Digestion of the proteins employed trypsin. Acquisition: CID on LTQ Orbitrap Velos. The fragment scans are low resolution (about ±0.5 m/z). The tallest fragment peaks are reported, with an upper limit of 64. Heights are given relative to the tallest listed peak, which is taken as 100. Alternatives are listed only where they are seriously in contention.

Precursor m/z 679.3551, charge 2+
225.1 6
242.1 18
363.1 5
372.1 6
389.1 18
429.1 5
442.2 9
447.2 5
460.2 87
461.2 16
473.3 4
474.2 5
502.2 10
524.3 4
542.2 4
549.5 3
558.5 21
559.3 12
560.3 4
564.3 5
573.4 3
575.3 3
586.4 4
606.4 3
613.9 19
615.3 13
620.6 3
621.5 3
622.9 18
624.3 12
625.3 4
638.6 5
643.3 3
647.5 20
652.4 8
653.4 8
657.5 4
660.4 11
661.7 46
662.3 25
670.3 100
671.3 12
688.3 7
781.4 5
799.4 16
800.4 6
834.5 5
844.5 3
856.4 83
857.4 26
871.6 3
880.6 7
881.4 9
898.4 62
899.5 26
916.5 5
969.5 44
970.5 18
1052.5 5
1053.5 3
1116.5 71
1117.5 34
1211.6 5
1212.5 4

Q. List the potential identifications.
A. IQM[+15.9949]LGEPLPSEK 99%

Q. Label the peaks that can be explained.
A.
460.2 y4
856.4 y8
1116.5 y10
898.4 b8
969.5 y9
1117.5 y10 isotope
857.4 y8 isotope
899.5 b8 isotope
613.9 y11-H2O²⁺
389.1 b3
242.1 b2
970.5 y9 isotope
622.9 y11²⁺
461.2 y4 isotope
799.4 y7
559.3 b5
502.2 b4
881.4 b8-NH3
442.2 y4-H2O
653.4 y6-NH3
652.4 y6-H2O
688.3 b6
372.1 b3-NH3
225.1 b2-NH3
800.4 y7 isotope
781.4 y7-H2O
474.2 a4
1211.6 b11
363.1 y3
560.3 b5 isotope
1212.5 b11 isotope
542.2 b5-NH3
573.4 y5

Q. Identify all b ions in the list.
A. b2, b3, b4, b5, b6, b8 and b11.

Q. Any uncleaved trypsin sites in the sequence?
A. Count: 0.

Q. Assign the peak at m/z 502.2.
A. Ion b4 is the peak at m/z 502.2: the first 4 residues (IQML), charge 1+.

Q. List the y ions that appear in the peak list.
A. y3, y4, y5, y7, y8, y9, y10 and y11.